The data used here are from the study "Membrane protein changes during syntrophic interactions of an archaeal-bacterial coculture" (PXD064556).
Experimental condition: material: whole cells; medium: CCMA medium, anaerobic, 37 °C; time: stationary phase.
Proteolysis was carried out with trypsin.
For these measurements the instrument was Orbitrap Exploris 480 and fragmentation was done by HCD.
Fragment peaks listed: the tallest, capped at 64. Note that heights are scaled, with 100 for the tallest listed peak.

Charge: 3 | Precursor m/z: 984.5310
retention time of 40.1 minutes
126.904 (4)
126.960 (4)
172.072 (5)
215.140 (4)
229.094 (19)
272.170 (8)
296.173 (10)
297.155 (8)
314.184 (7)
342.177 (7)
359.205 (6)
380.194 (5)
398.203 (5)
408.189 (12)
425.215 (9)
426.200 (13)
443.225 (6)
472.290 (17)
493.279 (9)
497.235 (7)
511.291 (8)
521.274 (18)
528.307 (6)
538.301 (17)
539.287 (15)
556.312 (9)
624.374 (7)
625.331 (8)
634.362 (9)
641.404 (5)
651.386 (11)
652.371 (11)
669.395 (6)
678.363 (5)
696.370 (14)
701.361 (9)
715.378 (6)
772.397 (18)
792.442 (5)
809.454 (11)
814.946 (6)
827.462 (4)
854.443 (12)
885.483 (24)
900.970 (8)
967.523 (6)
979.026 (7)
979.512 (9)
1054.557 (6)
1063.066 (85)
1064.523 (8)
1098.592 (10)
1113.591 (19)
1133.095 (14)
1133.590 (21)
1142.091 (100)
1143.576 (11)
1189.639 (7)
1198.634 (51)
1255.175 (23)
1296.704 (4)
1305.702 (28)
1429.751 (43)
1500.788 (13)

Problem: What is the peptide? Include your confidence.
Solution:
1. GNGLTLLGTPAGVGDKAPSFNVLANDLSPR 99%

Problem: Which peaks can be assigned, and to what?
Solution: 172.07: b2; 215.14: int LT; 229.09: b3; 272.17: y2; 314.18: a4; 342.18: b4; 359.21: y3; 425.22: b5-H2O; 426.20: b5-NH3; 443.23: b5; 472.29: y4; 497.24: int PAGVGD; 538.30: b6-H2O; 539.29: b6-NH3; 556.31: b6; 641.40: a7; 651.39: b7-H2O; 652.37: b7-NH3; 669.40: b7; 701.36: y6; 715.38: y13^2; 772.40: y7; 809.45: b9-H2O; 814.95: y15^2; 827.46: b9; 885.48: y8; 900.97: y17^2; 967.52: y9-NH3; 1063.07: y21^2; 1098.59: y10; 1113.59: y22^2; 1133.10: y23-H2O^2; 1133.59: y23-NH3^2; 1142.09: y23^2; 1189.64: y24-H2O^2; 1198.63: y24^2; 1255.18: y25^2; 1296.70: y26-H2O^2; 1305.70: y26^2; 1429.75: y13; 1500.79: y14

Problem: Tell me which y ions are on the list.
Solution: y2, y3, y4, y6, y7, y8, y10, y13, y14, y15, y17, y21, y22, y23, y24, y25 and y26.

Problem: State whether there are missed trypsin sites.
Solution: Total missed: 1 (after K16).

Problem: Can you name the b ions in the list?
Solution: b2, b3, b4, b5, b6, b7 and b9.